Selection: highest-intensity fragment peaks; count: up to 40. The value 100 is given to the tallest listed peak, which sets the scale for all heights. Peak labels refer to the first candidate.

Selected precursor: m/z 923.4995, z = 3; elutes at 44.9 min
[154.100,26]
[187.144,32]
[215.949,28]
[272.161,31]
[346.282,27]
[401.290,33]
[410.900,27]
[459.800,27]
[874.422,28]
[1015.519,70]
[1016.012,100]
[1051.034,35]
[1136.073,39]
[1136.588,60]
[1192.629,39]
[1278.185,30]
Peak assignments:
1016.012: y_18++ M+1
1015.519: y_18++
1192.629: y_22++
1136.073: y_21++
1051.034: y_19++
401.290: y_3
187.144: a_2
272.161: b_3
Hits:
* TIGILGLAPDFGTDDLREAPSLDIIR (0.60)
Precursor neutral mass: 2767.477 Da

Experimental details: Species: Eubacterium maltosivorans. Cell pellets were sonicated, reduced (DTT), denatured (urea), alkylated (acrylamide), cleaned up by PAC on speedbeads, trypsin-digested overnight; peptides analysed by nanoLC-MS/MS on an Orbitrap Exploris 480. Sample details: material: cells; medium: basal medium with 2.5 g/L peptone and 2.5 g/L yeast extract; time: late exponential phase. Enzyme: trypsin. For these measurements the instrument was Orbitrap Exploris 480 and fragmentation was done by HCD.